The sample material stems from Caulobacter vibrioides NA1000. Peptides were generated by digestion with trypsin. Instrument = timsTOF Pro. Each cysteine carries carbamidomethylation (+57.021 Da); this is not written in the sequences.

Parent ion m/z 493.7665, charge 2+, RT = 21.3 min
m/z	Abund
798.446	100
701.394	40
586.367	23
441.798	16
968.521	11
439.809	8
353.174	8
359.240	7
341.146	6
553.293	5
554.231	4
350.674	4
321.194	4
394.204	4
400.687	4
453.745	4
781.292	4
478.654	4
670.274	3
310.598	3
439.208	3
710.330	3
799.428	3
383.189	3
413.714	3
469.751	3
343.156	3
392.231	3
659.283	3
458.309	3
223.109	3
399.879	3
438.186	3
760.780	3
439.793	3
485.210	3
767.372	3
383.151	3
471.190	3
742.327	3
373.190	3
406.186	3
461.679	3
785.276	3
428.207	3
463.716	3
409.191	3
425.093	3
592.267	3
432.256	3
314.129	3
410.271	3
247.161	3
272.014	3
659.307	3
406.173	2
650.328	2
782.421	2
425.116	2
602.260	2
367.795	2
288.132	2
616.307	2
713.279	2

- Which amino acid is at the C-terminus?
  It is arginine (R).

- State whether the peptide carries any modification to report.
  No, nothing to report.

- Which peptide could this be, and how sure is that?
  * STPDQVLAR [0.99]

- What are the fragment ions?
  341.146 = int(PDQ), 359.240 = y3, 458.309 = y4, 586.367 = y5, 701.394 = y6, 798.446 = y7